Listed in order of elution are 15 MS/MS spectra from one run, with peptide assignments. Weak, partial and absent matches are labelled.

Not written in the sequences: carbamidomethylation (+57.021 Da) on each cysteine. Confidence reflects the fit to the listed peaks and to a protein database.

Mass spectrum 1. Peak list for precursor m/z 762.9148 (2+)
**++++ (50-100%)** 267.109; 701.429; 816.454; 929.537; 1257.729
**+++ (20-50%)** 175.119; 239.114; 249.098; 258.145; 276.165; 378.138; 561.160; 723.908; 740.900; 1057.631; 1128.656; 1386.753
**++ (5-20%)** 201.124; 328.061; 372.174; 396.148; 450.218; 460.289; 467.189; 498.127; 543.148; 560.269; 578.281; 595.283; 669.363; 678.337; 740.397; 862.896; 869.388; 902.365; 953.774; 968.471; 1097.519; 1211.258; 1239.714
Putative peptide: HEEAKIDQLTLAR via the M+1 peak (confidence 99%)
Theoretical neutral mass: 1522.8104 Da | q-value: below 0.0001 | Source protein: LOW QUALITY PROTEIN: complement C3 (LOC106586139, A0A1S3PMF1)
What each peak is: 175.119 y1 | 460.289 y4 | 701.429 y6 | 816.454 y7 | 929.537 y8 | 1057.631 y9 | 1128.656 y10 | 1257.729 y11 | 1386.753 y12 | 267.109 b2 | 396.148 b3 | 467.189 b4 | 595.283 b5 | 1239.714 y11-H2O | 249.098 b2-H2O | 378.138 b3-H2O | 239.114 a2

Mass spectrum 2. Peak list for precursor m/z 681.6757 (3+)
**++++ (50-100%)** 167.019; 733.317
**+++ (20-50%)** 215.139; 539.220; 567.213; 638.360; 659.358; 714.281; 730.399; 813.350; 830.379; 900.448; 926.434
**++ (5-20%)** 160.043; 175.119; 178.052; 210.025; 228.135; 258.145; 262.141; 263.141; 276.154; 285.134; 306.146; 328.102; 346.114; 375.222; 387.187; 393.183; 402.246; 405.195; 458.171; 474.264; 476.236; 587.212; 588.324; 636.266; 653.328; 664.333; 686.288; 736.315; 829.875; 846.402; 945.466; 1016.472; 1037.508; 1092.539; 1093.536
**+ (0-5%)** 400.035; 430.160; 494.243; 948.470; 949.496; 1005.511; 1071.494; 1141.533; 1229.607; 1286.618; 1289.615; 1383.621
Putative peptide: ELAYRKEDGSYAAWVQR via the M+1 peak (confidence 90%)
Theoretical neutral mass: 2041.0017 Da | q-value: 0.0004
What each peak is: 175.119 y1 | 402.246 y3 | 588.324 y4 | 659.358 y5 | 730.399 y6 | 1037.508 y9 | 900.448 y15 2+ | 1005.511 b8 | 948.470 y16-NH3 2+ | 494.243 b8-H2O 2+ | 215.139 a2

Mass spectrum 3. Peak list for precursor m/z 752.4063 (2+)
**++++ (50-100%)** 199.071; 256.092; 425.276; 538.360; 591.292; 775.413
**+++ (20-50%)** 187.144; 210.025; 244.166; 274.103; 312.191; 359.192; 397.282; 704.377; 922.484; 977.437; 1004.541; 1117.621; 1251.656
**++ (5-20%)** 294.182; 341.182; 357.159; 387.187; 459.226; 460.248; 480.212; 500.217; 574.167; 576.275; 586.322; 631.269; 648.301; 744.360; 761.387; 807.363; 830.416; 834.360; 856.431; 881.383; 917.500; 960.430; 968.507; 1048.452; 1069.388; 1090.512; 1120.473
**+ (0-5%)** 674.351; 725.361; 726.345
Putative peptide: DTGIISDNIAFLPK (confidence 90%)
Theoretical neutral mass: 1502.7981 Da | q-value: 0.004 | Source protein: Lipocalin (LIPO, B5XCL8) | Peptide ends: one end was not made by the enzyme
What each peak is: 244.166 y2 | 917.500 y8 | 1004.541 y9 | 1117.621 y10 | 274.103 b3 | 387.187 b4 | 199.071 b2-H2O | 256.092 b3-H2O | 359.192 a4

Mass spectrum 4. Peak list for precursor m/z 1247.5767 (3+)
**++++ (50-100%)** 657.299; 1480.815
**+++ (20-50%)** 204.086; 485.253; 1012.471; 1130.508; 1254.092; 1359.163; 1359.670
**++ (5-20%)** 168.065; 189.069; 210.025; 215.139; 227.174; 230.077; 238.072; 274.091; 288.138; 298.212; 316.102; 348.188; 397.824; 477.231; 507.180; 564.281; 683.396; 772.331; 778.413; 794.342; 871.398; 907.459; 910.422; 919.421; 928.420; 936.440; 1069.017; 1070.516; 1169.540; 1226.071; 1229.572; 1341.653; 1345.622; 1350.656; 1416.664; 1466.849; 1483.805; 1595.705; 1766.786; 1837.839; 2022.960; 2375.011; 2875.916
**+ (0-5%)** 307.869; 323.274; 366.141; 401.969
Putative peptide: GMVYDNNNNPIGNAEISVAGIN(+0.98)HDVTTGVDGDYFR via the M+1 peak (confidence 90%)
Theoretical neutral mass: 3738.6856 Da
What each peak is: 485.253 y3 | 657.299 y5 | 772.331 y6 | 871.398 y7 | 928.420 y8 | 1130.508 y10 | 1229.572 y11 | 1766.786 y16 | 1837.839 y17 | 919.421 y17 2+ | 1012.471 y19 2+ | 1069.017 y20 2+ | 1226.071 y23 2+ | 1359.670 y26 2+ | 1416.664 y27 2+ | 189.069 b2 | 288.138 b3 | 910.422 y8-H2O | 1350.656 y26-H2O 2+ | 230.077 DN internal | 507.180 YDNN internal

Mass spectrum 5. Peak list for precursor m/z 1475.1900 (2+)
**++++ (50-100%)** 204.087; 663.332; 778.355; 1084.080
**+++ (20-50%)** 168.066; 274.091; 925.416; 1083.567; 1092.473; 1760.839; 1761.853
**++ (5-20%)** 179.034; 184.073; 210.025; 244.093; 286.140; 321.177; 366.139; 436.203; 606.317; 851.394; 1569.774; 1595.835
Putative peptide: DGLATSGTTTLQGPFTMENTFN(+0.98)GGIDSSK via the M+1 peak (confidence 85%)
Theoretical neutral mass: 2947.3393 Da
What each peak is: 321.177 y3 | 436.203 y4 | 606.317 y6 | 663.332 y7 | 778.355 y8 | 925.416 y9 | 286.140 b3

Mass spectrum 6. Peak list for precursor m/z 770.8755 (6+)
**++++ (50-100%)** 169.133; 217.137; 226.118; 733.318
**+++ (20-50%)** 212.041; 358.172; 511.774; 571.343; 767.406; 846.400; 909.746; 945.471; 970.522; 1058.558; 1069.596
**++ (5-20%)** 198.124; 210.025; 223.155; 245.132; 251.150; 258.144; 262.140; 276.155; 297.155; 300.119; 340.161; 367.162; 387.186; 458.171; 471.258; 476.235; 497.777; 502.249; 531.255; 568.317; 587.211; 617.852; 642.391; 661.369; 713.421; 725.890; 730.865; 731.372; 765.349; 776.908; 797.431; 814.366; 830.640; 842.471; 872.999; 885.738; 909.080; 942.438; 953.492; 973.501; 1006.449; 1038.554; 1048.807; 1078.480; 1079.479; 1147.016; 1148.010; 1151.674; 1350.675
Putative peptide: IMPQASFLQLHIVSETVADVFHDCCKDQPGHLVLPCAEEK via the M+1 peak (confidence 80%)
What each peak is: 276.155 y2 | 476.235 y4 | 733.318 y6 | 367.162 y6 2+ | 846.400 y7 | 945.471 y8 | 1058.558 y9 | 1078.480 y18 2+ | 1147.016 y19 2+ | 909.080 y23 3+ | 245.132 b2 | 258.144 y2-H2O | 387.186 y3-H2O | 730.865 y13-NH3 2+ | 217.137 a2 | 297.155 PQA internal | 458.171 PCAE internal | 531.255 PQASF internal | 587.211 PCAEE internal | 731.372 y13-NH3 2+ iso1

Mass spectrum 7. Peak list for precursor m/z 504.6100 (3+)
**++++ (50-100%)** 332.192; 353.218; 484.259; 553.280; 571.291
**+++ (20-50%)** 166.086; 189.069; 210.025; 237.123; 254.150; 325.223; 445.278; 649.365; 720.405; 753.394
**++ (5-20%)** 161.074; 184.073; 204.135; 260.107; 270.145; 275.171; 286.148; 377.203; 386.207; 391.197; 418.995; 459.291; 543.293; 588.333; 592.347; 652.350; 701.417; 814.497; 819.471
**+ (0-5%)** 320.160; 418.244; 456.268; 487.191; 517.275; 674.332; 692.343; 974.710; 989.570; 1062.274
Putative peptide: GMAVYGIVAGFIGAGK via the M+1 peak (confidence 99%)
Theoretical neutral mass: 1509.8014 Da | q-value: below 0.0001 | Source protein: Uncharacterized protein (LOC106570873, A0ABM3CXL7)
What each peak is: 204.135 y2 | 275.171 y3 | 332.192 y4 | 445.278 y5 | 592.347 y6 | 649.365 y7 | 720.405 y8 | 819.471 y9 | 989.570 y11 | 189.069 b2 | 260.107 b3 | 692.343 b7 | 674.332 b7-H2O | 161.074 a2 | 320.160 VYG internal | 391.197 AVYG internal

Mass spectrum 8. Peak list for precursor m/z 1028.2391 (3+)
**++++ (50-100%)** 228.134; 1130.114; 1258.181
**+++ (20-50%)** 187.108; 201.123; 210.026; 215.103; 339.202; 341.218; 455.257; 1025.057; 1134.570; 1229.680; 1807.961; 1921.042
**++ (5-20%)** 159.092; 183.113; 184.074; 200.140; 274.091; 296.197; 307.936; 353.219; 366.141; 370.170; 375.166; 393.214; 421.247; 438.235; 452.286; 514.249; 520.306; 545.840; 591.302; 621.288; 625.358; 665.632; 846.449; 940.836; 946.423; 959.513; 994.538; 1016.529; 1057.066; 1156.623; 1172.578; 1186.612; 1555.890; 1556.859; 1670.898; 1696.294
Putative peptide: INLNLGPTPIQIHDLTYMFLSRGQLVK via the M+1 peak (confidence 90%)
Theoretical neutral mass: 3080.6845 Da | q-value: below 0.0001
What each peak is: 1555.890 y13 | 1670.898 y14 | 1807.961 y15 | 1921.042 y16 | 1025.057 y17 2+ | 1130.114 y19 2+ | 228.134 b2 | 341.218 b3 | 455.257 b4 | 625.358 b6 | 1016.529 y17-NH3 2+ | 438.235 b4-NH3 | 200.140 a2 | 183.113 LS-H2O internal | 201.123 LS internal | 339.202 PIQ internal | 452.286 PIQI internal

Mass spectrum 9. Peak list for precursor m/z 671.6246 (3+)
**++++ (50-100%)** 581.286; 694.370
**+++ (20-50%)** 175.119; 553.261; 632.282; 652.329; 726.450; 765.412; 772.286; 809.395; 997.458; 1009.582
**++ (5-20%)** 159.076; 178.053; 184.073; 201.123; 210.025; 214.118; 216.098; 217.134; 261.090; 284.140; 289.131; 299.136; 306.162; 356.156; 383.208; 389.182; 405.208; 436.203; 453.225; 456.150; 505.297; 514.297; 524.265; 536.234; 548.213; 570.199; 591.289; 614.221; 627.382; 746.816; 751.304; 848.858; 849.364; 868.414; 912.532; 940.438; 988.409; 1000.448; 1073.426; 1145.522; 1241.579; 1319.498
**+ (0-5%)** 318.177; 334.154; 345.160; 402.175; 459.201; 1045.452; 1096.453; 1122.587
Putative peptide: TGGTGFGGDPFGMDLGAFMR plus a sodium ion in place of a proton (+21.982 Da), site not determined (confidence 90%)
Source protein: Fibrinogen alpha chain isoform X1 (fga, A0A1S3SBW9)
What each peak is: 175.119 y1 | 306.162 y2 | 453.225 y3 | 524.265 y4 | 581.286 y5 | 694.370 y6 | 809.395 y7 | 940.438 y8 | 997.458 y9 | 1241.579 y11 | 746.816 y14 2+ | 848.858 y16 2+ | 159.076 b2 | 216.098 b3 | 772.286 b9 | 1073.426 b12 | 1319.498 b14 | 289.131 y2-NH3 | 436.203 y3-NH3 | 299.136 b4-H2O | 356.156 b5-H2O | 548.213 PFGMD internal | 849.364 y16 2+ iso1

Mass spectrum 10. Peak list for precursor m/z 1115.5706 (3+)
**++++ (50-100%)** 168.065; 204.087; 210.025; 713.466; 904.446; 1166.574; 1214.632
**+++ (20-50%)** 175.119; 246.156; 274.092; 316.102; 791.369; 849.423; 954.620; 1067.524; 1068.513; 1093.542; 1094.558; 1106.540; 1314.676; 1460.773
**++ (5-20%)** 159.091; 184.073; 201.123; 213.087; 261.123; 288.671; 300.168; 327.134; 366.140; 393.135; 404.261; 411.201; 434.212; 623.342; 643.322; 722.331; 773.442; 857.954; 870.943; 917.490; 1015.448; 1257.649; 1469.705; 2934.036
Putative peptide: RDQYLDIYVFGVGNEIFDEDIQPLVTKR via the M+2 peak (confidence 65%); alternatively RDQYLDIYVFGVGN(+0.98)EIFDEDIQPLVTKR via the M+1 peak (confidence 20%)
Source protein: C3/C5 convertase (LOC106602980, A0A1S3RH23)
What each peak is for the leading candidate: 175.119 y1 | 404.261 y3 | 713.466 y6 | 954.620 y8 | 1460.773 y12 | 791.369 b6 | 904.446 b7 | 1067.524 b8 | 1166.574 b9

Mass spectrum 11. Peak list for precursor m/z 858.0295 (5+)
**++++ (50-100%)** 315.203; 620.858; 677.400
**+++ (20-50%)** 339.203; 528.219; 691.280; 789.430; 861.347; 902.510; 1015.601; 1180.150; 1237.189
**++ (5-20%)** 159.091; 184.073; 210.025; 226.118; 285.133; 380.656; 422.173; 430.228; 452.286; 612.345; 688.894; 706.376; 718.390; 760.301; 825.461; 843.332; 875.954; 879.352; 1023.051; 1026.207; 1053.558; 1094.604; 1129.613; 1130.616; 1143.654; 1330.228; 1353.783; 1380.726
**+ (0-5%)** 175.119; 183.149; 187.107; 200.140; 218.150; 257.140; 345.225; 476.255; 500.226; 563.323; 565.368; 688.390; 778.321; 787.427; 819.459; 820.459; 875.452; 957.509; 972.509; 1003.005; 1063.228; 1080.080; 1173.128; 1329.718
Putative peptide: HFDGAYSTFGQGSGNTWLTAFVLRSFGKAQSFIYIDPAK via the M+1 peak (confidence 85%)
Theoretical neutral mass: 4284.1069 Da | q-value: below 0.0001 | Source protein: Alpha-2-macroglobulin isoform X1 (LOC106612536, A0ABM3FAW8)
What each peak is: 218.150 y2 | 315.203 y3 | 430.228 y4 | 706.376 y6 | 819.459 y7 | 1053.558 y9 | 1129.613 y20 2+ | 1180.150 y21 2+ | 1329.718 y23 2+ | 285.133 b2 | 528.219 b5 | 691.280 b6 | 778.321 b7 | 879.352 b8 | 200.140 y2-H2O | 760.301 b7-H2O | 380.656 b7-H2O 2+ | 861.347 b8-H2O | 257.140 a2 | 500.226 a5 | 159.091 immonium W | 820.459 y7 iso1 | 1330.228 y23 2+ iso1

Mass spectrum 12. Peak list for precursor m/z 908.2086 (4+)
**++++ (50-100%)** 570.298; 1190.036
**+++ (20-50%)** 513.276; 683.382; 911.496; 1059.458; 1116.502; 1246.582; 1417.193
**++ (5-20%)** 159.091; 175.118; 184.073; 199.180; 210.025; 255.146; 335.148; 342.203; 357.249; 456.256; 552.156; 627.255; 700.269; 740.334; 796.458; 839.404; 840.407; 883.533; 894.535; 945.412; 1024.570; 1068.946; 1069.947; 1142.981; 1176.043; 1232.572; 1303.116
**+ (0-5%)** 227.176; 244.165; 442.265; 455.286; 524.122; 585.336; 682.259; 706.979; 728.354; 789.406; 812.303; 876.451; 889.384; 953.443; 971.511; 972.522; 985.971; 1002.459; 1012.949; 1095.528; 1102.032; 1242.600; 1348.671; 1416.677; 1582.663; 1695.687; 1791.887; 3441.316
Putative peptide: MENTSHPPGATDTNELHGIDLFLLLDLIGGPSPR via the M+2 peak (confidence 75%); alternatively MENTSHPPGATDTN(+0.98)ELHGIDLFLLLDLIGGPSPR via the M+1 peak (confidence 15%)
Source protein: Glutaminyl-peptide cyclotransferase (LOC106610795, A0A1S3SNE3)
What each peak is for the leading candidate: 175.118 y1 | 456.256 y4 | 513.276 y5 | 570.298 y6 | 683.382 y7 | 796.458 y8 | 911.496 y9 | 1024.570 y10 | 700.269 b6 | 945.412 b18 2+ | 1059.458 b20 2+ | 1416.677 b26 2+ | 255.146 y2-NH3 | 682.259 b6-H2O | 199.180 LL-CO internal | 227.176 LL internal | 342.203 IDL internal | 455.286 LLLD internal

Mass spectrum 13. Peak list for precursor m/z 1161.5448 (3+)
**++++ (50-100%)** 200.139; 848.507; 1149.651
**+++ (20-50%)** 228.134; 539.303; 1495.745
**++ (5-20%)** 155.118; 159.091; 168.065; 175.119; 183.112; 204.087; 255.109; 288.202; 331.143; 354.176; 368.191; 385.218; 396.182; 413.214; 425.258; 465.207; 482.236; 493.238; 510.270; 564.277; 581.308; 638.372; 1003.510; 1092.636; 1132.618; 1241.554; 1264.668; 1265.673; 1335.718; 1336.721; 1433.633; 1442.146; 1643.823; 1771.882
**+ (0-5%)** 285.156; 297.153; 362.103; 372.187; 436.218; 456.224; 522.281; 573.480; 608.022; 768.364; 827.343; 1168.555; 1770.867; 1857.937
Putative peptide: NLGGASVWTLDMDDFSGAFCADGPFPLVNHLR via the M+3 peak (confidence 99%)
Theoretical neutral mass: 3478.6074 Da | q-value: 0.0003 | Source protein: chitinase (chia.1, A0A1S3P6P2)
What each peak is: 175.119 y1 | 288.202 y2 | 425.258 y3 | 539.303 y4 | 638.372 y5 | 848.507 y7 | 1092.636 y9 | 1149.651 y10 | 1264.668 y11 | 1335.718 y12 | 1495.745 y13 | 1770.867 y16 | 228.134 b2 | 285.156 b3 | 413.214 b5 | 522.281 y4-NH3 | 1132.618 y10-NH3 | 396.182 b5-NH3 | 482.236 b6-H2O | 581.308 b7-H2O | 768.364 b8-NH3 | 200.139 a2 | 385.218 a5 | 362.103 DMD internal | 159.091 immonium W | 1265.673 y11 iso1 | 1336.721 y12 iso1 | 1771.882 y16 iso1

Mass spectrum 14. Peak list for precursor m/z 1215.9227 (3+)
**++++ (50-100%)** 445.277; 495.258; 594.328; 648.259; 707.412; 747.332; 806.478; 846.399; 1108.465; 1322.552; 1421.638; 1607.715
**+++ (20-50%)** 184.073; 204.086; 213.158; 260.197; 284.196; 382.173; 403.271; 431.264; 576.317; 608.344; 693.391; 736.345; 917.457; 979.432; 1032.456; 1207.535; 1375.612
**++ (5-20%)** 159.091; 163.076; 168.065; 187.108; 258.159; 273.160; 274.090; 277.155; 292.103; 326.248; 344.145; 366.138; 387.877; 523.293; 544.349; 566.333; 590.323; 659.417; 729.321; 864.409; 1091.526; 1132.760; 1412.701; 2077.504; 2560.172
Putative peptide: LVAFYIVPSQGYDVVADSLWVDVEDQCMGQLK via the M+1 peak (confidence 75%); alternatively LVAFYIVPSQ(+0.98)GYDVVADSLWVDVEDQCMGQLK (confidence 25%)
Source protein: Complement C3 (LOC106569365, A0A1S3LZ12)
What each peak is for the leading candidate: 260.197 y2 | 445.277 y4 | 576.317 y5 | 736.345 y6 | 864.409 y7 | 979.432 y8 | 1108.465 y9 | 1207.535 y10 | 1421.638 y12 | 1607.715 y13 | 213.158 b2 | 284.196 b3 | 431.264 b4 | 594.328 b5 | 707.412 b6 | 806.478 b7 | 403.271 a4 | 566.333 a5 | 277.155 YI internal | 344.145 DVE internal | 382.173 AFY internal | 495.258 AFYI internal | 523.293 FYIV internal | 648.259 PSQGYD internal | 159.091 immonium W

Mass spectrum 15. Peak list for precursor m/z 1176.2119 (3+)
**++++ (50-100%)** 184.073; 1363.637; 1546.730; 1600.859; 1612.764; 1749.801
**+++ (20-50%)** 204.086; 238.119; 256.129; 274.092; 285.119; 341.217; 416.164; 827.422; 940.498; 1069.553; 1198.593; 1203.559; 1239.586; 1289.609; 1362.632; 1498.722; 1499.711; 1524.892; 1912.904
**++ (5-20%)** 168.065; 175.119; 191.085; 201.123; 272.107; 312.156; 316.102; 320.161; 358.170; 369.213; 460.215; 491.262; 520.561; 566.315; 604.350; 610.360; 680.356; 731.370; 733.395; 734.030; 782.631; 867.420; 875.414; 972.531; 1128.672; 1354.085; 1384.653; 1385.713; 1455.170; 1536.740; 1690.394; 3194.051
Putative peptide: MSAGSPSALFTAYTDIYHNNWEELFNMLFR via the M+1 peak (confidence 90%)
Theoretical neutral mass: 3524.6169 Da | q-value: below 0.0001 | Source protein: Vitronectin (LOC106581031, A0A1S3NSE7)
What each peak is: 175.119 y1 | 566.315 y4 | 680.356 y5 | 827.422 y6 | 940.498 y7 | 1069.553 y8 | 1198.593 y9 | 1384.653 y10 | 1498.722 y11 | 1612.764 y12 | 1749.801 y13 | 875.414 y13 2+ | 1912.904 y14 | 1362.632 y21 2+ | 1546.730 y25 2+ | 272.107 b3-H2O | 416.164 b5-H2O | 191.085 a2 | 238.119 PSA-H2O internal | 256.129 PSA internal | 320.161 FTA internal | 369.213 PSAL internal

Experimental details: This sample is of Salmo salar origin. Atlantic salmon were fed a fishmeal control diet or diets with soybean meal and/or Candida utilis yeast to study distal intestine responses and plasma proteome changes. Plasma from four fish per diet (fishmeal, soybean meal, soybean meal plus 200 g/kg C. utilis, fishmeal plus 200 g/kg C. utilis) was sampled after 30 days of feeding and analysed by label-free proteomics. Recorded for this sample: material: blood plasma. Cleaved with trypsin. Analysis was carried out on Q Exactive.